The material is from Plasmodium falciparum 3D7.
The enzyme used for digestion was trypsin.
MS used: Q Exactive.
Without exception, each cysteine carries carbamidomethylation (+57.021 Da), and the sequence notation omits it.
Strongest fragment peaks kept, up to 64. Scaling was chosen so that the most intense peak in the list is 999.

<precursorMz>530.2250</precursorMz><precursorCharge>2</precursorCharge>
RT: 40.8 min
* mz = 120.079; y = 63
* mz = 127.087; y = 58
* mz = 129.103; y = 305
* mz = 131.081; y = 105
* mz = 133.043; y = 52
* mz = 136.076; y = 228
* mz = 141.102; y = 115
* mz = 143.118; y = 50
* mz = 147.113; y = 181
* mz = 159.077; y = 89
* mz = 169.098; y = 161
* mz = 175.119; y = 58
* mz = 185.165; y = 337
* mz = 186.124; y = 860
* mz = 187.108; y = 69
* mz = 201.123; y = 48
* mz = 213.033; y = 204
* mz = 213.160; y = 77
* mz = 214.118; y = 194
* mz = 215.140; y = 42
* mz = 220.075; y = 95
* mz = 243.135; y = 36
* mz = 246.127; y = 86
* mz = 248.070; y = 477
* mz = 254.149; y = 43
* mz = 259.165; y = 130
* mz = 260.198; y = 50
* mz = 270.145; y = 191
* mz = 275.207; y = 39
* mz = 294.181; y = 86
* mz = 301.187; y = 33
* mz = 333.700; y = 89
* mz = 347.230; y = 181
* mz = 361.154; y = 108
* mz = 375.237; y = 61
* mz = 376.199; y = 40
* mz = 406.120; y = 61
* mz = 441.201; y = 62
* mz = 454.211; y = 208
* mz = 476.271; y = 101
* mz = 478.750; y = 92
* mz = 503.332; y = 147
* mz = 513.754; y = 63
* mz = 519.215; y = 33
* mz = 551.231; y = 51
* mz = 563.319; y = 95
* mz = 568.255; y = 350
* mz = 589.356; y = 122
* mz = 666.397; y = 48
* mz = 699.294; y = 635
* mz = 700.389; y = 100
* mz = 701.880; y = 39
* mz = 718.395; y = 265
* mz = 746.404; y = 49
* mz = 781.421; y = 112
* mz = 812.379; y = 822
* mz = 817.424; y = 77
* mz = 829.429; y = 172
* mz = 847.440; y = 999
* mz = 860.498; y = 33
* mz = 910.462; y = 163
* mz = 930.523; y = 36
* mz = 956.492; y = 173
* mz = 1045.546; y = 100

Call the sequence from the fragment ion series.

Precursor (2+) at m/z 530.2250: neutral mass 1058.435 Da.

y-ion series, C-terminus onward, starting at 19.018 (water plus a proton):
y1 147.113: +128.095 = K
y2 294.181: +147.068 = F
y3 454.211: +160.030 = C(+57.02)
y4 568.255: +114.044 = N
y5 699.294: +131.039 = M
y6 812.379: +113.085 = L/I
Gap from the last y ion to MH+: 247.06 = a gap, perhaps C(+57.02) + S

Start at 1.007 (a proton) and follow the b series from the N-terminus:
b2 248.070: +247.063 = a gap, perhaps C(+57.02) + S
b3 361.154: +113.084 = L/I

Combined: (247.063 Da)LMNCFK. These steps give only the mass of each gap. L is written for L/I.

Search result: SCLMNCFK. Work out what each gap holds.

247.063 Da is SC(cam), whose residues add up to 247.063.
Total: 1058.435 Da calculated, 1058.435 Da from the precursor.

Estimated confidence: secure, 99%
Identified fragments:
ion	m/z
F immonium	120.079
y1-H2O	129.103
C(cam) immonium	133.043
y1	147.113
a2	220.075
b2	248.070
y2	294.181
b3	361.154
int MNC	406.120
y3	454.211
y4-NH3	551.231
y4	568.255
y5	699.294
y6	812.379
Likely co-fragmented peptide: NVEELESLK, charge 2, m/z 530.78; its peaks: b2 214.118, y2 260.198, y3 347.230, y4 476.271, y5 589.356, y6 718.395, y7 847.440